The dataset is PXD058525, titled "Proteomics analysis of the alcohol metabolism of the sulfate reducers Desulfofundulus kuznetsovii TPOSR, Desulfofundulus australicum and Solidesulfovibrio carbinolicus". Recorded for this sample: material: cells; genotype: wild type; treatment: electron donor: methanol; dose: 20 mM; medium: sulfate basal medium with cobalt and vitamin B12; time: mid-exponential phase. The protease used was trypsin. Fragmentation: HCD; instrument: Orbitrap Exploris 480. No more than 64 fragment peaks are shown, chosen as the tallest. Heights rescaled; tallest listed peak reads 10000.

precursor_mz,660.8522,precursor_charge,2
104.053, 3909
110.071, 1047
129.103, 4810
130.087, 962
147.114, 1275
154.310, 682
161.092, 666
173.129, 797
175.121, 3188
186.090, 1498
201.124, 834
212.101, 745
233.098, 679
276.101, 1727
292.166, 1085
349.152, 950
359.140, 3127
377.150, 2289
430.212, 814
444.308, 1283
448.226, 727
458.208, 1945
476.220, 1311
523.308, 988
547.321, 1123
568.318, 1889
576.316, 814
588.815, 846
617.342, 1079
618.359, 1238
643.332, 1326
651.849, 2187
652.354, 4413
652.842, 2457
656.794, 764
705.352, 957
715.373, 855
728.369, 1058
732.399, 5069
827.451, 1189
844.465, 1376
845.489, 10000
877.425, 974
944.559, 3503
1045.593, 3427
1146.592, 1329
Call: SGMTVLNANTGKK
Match confidence: 0.99
Modified residues: none
Elemental formula: C54H97N17O19S
Calculated mass: 1319.6867 Da
Precursor error: +2.4 ppm
Intensity explained: 66%
Bond coverage: 9 of 12
From protein: Elongation factor G (fusA, A0A4P6HNU5)
Location: 338-350
Peptide ends: one end was not made by the enzyme
Order not shown by the fragments: N9-K12
Marked peaks: y1 147.114 | y5 547.321 | y6 618.359 | y7 732.399 | y8 845.489 | y9 944.559 | y10 1045.593 | y10²⁺ 523.308 | y11²⁺ 588.815 | y12²⁺ 617.342 | b3 276.101 | b4 377.150 | b5 476.220 | y1-H2O 129.103 | y1-NH3 130.087 | y7-NH3 715.373 | b4-H2O 359.140 | b5-H2O 458.208 | a5 448.226 | prec-H2O²⁺ 651.849 | int(TV-CO) 173.129 | int(NA) 186.090 | int(TV) 201.124 | int(MT) 233.098 | imm(M) 104.053